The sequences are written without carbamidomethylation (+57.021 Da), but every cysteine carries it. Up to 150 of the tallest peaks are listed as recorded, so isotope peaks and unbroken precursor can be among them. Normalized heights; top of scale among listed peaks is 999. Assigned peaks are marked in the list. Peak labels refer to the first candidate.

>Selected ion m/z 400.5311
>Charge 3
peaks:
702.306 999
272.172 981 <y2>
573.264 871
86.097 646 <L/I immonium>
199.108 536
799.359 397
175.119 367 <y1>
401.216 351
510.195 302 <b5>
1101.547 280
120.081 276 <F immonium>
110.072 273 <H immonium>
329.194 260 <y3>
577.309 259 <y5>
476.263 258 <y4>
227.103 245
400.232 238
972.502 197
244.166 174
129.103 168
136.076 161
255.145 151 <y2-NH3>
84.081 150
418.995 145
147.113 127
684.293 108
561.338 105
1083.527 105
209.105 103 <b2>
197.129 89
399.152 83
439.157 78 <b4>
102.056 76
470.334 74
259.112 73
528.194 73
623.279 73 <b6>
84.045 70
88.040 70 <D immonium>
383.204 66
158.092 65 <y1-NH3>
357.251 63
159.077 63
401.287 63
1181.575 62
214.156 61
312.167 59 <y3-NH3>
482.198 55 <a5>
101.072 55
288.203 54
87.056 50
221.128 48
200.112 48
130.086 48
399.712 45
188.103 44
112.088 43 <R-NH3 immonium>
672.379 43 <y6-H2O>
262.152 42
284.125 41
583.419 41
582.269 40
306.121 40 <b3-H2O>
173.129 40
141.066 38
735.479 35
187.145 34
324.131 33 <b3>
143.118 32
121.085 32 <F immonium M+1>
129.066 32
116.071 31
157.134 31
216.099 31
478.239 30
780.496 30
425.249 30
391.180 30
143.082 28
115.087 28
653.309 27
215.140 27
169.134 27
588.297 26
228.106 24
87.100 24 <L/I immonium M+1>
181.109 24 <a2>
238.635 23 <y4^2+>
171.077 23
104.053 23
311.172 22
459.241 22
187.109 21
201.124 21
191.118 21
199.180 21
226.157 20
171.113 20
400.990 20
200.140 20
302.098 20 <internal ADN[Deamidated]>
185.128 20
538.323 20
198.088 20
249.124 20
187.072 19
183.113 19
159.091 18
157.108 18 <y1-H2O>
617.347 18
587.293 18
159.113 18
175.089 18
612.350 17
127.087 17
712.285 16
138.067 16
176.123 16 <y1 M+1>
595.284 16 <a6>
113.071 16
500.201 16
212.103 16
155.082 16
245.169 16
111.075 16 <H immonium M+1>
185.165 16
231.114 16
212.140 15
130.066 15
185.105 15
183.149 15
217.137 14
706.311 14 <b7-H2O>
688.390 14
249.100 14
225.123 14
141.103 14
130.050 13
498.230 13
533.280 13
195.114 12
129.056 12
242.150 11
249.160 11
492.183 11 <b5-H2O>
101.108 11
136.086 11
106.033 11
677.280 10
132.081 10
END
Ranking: {"HADN[Deamidated]ALTFGPR": "99%"}
Modified residues: deamidation on N4
Calculated mass: 1198.5731 Da
Precursor error: -1.3 ppm
Intensity explained: 36%
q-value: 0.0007
Protein: Large ribosomal subunit protein uL6 (rplF, A0ABD0BZV8)
Protein positions: 45-55

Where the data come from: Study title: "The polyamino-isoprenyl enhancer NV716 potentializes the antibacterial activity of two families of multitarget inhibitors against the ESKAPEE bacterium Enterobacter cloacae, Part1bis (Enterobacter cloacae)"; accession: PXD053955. Biological source: Enterobacter cloacae. Conditions of this sample: strain: ATCC 23355; material: cell lysate; extract: streptavidin enrichment of click-labelled proteins. Proteolytic enzyme: trypsin. Acquisition instrument: Q Exactive Plus. Processing: isotope clusters collapsed and converted to charge 1; other peaks left as measured.